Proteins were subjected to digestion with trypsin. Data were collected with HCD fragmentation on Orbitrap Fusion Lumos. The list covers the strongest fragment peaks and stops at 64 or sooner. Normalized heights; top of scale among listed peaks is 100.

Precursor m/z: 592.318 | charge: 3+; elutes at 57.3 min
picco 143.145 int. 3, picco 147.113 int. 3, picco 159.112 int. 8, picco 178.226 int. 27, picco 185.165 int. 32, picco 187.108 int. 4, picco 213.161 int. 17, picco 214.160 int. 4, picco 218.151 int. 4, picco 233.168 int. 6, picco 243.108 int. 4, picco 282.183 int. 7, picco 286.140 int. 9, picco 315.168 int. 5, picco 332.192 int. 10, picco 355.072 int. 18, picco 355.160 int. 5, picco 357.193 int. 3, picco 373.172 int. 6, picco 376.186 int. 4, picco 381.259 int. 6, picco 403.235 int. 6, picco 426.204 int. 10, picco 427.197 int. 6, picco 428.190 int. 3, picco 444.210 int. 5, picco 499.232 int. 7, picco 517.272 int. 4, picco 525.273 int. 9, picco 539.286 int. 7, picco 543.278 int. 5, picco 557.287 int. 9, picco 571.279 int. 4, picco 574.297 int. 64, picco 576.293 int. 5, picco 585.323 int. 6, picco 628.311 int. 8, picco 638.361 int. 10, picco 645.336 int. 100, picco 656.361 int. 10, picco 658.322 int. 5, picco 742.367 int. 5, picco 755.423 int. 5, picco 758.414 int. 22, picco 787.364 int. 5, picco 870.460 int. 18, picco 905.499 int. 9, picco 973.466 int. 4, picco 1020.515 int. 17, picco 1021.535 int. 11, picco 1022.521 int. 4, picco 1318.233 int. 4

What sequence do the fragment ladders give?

For precursor m/z 592.318 and charge 3+: neutral mass 1773.932 Da.

From a start of water plus a proton (19.018), the y ions read from the C-terminal end:
y1 147.113: +128.095 = K
y2 218.151: +71.038 = A
y3 332.192: +114.041 = N
y4 403.235: +71.043 = A
y5 517.272: +114.037 = N
y6 574.297: +57.025 = G
y7 645.336: +71.039 = A
y8 758.414: +113.078 = L/I
y9 905.499: +147.085 = F
y10 1020.515: +115.016 = D
The last y ion falls 754.42 short of MH+, which corresponds to a gap, not read here

b series | from N-terminus | start H+ (1.007):
b2 213.161: +212.154 = a mass that would fit L/I + V
b? 585.323: +372.162 = perhaps W + W
b? 656.361: +71.038 = A
b? 755.423: +99.062 = V
b? 870.460: +115.037 = D

From these steps alone: [212.154 Da][372.162 Da]AVDFLAGNANAK. L is written for L/I.

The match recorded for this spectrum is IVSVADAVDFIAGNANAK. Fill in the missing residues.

212.154 Da is IV, whose residues add up to 212.152.
372.162 Da is SVAD, whose residues add up to 372.164.
The peptide's calculated mass is 1773.926 Da.

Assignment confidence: 99%
Fragment ions: y1 +K at 147.11; y2 +A at 218.15; y3 +N at 332.19; y4 +A at 403.24; y5 +N at 517.27; y6 +G at 574.30; y7 +A at 645.34; y8 +I at 758.41; y9 +F at 905.50; y10 +D at 1020.52; b2 +IV at 213.16; b6 at 585.32; b7 +A at 656.36; b8 +V at 755.42; b9 +D at 870.46; y3-NH3 at 315.17; y7-NH3 at 628.31; b3-H2O at 282.18; b7-H2O at 638.36; a2 at 185.17; int VS-CO at 159.11; int VS at 187.11; int AGN at 243.11; int VAD at 286.14; int SVAD at 373.17; int DFI at 376.19